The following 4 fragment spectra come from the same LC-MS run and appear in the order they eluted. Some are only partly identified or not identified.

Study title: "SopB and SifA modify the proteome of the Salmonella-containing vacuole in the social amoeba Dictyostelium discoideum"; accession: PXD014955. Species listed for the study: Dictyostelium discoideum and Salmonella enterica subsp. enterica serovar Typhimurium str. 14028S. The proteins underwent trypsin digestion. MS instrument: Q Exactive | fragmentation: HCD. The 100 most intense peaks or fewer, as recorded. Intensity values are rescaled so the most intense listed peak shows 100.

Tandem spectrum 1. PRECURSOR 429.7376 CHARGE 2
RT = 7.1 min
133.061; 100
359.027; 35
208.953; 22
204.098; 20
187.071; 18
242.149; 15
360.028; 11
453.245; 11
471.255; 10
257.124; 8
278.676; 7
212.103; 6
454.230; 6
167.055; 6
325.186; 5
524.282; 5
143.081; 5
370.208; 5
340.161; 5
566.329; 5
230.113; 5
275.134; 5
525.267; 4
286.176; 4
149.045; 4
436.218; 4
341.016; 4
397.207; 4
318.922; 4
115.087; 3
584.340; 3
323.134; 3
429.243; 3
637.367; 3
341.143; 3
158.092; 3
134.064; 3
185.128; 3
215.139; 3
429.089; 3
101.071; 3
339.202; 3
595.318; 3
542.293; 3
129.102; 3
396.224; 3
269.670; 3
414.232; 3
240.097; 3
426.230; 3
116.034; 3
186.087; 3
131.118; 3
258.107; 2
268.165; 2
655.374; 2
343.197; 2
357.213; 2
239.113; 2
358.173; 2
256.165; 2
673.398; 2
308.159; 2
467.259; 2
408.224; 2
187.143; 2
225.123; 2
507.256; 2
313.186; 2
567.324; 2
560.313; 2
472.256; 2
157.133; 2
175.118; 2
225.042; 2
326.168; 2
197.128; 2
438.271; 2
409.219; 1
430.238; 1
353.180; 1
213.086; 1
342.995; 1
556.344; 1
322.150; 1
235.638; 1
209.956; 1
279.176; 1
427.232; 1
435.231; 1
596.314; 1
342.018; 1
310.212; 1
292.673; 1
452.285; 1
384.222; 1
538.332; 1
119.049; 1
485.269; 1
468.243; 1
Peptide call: unknown

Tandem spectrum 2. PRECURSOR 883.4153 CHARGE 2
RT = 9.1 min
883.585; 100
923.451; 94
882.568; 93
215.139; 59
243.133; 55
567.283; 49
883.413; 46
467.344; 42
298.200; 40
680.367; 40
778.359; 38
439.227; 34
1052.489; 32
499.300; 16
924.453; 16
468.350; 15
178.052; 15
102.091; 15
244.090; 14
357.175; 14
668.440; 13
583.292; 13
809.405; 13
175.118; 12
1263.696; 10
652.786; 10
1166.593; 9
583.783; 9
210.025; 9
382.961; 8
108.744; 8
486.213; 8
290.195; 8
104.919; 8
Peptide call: unknown

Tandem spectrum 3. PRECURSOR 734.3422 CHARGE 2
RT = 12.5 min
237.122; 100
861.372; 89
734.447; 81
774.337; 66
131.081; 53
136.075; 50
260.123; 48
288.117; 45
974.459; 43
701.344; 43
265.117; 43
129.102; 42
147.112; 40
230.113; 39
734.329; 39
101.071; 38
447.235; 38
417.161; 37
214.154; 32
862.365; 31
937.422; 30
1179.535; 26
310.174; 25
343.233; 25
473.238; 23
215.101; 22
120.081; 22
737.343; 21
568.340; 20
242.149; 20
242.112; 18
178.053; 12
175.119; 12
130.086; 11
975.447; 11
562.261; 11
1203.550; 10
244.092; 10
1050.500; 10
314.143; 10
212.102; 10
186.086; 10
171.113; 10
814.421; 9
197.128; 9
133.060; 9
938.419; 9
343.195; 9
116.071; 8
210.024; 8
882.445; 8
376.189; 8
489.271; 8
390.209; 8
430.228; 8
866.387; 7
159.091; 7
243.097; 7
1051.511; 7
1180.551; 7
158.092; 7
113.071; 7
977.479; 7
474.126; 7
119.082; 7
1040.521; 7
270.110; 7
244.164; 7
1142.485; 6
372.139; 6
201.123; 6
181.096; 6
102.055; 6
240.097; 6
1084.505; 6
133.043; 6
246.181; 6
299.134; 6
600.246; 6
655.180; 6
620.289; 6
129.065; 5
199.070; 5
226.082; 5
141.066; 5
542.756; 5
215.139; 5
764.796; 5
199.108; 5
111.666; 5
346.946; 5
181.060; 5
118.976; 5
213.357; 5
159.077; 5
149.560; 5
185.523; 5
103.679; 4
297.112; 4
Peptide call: TYTQLSPDDGGWK
Probability correct: 98%
Calculated mass: 1466.6678 Da; Source protein: Putative phagocytic receptor 1c (phg1c, Q7YTA6); Order not fixed by the main ion series: T1-Y2, T3-Q4, P7-D8, G11-W12
Identified fragments:
  101.071 imm(Q)
  129.102 y1-H2O
  130.086 y1-NH3
  136.075 imm(Y)
  147.112 y1
  159.091 imm(W)
  237.122 a2
  265.117 b2
  343.195 internal-TQL
  390.209 y3
  430.228 internal-TQLS
  447.235 y4
  542.756 y10-H2O^2
  562.261 y5
  774.337 y7
  861.372 y8
  974.459 y9
  1084.505 y10-H2O
  1203.550 y11

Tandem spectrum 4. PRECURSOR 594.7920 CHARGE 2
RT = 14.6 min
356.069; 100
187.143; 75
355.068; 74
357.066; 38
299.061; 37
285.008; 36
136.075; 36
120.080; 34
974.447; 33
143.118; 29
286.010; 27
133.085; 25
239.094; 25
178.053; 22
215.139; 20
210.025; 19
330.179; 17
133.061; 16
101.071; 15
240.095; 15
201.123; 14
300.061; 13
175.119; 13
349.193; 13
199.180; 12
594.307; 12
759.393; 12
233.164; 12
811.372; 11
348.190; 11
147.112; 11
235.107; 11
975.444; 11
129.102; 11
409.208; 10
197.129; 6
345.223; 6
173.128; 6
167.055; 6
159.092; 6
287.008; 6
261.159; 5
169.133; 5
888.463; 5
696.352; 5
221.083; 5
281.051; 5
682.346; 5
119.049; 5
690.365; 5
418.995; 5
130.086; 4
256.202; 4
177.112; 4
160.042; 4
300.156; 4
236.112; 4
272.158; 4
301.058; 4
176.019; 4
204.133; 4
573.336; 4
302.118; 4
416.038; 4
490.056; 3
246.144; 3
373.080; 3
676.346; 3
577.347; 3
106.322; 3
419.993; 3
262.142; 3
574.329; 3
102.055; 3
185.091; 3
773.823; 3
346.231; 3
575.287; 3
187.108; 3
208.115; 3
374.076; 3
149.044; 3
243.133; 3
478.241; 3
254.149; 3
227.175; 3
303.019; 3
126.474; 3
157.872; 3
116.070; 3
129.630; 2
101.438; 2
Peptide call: TLYDSSIFDK
Probability correct: 75%
Identified fragments:
  120.080 imm(F)
  129.102 y1-H2O
  130.086 y1-NH3
  136.075 imm(Y)
  147.112 y1
  187.143 a2
  197.129 b2-H2O
  215.139 b2
  262.142 y2
  330.179 internal-SIF-H2O
  348.190 internal-SIF
  409.208 y3
  696.352 y6
  811.372 y7
  974.447 y8
  975.444 y8 iso1